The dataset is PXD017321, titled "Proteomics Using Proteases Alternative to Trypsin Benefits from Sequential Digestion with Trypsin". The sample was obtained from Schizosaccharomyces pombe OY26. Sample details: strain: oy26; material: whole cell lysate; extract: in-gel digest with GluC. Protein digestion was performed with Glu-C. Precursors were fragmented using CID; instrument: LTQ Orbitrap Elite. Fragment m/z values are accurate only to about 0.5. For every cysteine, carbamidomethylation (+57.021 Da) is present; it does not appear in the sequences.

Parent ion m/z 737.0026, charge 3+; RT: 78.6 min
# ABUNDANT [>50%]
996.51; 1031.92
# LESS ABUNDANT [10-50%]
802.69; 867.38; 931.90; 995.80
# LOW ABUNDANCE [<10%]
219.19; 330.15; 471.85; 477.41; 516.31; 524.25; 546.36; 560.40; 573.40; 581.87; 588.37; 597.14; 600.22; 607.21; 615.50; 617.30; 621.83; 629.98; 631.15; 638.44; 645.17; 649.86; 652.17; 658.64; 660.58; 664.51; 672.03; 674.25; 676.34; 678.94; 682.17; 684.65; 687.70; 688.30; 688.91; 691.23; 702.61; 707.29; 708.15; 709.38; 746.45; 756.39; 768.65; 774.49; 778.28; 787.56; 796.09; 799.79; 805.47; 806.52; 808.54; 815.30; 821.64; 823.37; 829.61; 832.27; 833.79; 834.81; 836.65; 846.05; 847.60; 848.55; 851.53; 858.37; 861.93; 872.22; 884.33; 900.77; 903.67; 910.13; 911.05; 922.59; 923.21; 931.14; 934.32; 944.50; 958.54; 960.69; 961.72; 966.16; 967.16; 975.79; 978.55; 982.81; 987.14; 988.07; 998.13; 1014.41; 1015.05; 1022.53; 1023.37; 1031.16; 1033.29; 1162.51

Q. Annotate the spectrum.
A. 778.28 -> y7 | 934.32 -> y8 | 638.44 -> b12^2 | 802.69 -> b15^2 | 867.38 -> b16^2 | 931.90 -> b17^2 | 995.80 -> b18^2 | 1031.92 -> b19^2 | 922.59 -> b17-H2O^2 | 987.14 -> b18-H2O^2 | 1022.53 -> b19-H2O^2

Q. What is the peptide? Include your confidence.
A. GNMKDSLTLSDLRGDEEEAE (prob. 99%)

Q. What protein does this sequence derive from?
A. Probable eukaryotic translation initiation factor 5 (tif5, Q09689), residues 212 to 231.

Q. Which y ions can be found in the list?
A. y7 and y8.